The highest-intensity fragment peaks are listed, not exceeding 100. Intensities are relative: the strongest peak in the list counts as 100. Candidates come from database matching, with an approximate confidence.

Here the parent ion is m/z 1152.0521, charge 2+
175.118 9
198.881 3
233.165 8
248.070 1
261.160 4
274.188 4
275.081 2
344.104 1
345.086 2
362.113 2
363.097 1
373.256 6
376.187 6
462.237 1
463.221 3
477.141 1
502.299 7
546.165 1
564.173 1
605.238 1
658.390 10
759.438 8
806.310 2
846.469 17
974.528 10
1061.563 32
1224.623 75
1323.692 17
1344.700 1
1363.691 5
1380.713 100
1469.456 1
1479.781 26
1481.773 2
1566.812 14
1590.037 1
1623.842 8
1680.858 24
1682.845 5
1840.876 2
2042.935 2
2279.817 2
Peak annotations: y1 +R at 175.118; y2 +V at 274.188; y3 +V at 373.256; y4 +E at 502.299; y6 +GV at 658.390; y7 +T at 759.438; y8 +S at 846.469; y9 +Q at 974.528; y10 +S at 1061.563; y11 +Y at 1224.623; y12 +V at 1323.692; y13 +G at 1380.713; y14 +V at 1479.781; y15 +S at 1566.812; y16 +G at 1623.842; y17 +G at 1680.858; y18 +C(cam) at 1840.876; y20 +DS at 2042.935; b2 +FL at 261.160; b3 +D at 376.187; b4 +S at 463.221; y13-NH3 at 1363.691; b5-H2O at 605.238; b8-H2O at 806.310; a2 at 233.165; internal SC(cam) at 248.070; internal C(cam)GG at 275.081; internal DSC(cam)-H2O at 345.086; internal SC(cam)GG at 362.113; internal DSC(cam) at 363.097
Possible peptides: {"FLDSC(cam)GGSVGVYSQSTGVEVVR": "near certain, 99%"}
PTMs: carbamidomethylation on C5; Calculated mass: 2302.0900 Da; Backbone bonds with an ion: 19 of 21; Observed mass: 2302.090 Da

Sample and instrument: Sample species: Schistosoma mansoni. Experimental condition: material: esophageal fragment; time: adult, 45 days after mouse infection. The protease used was trypsin.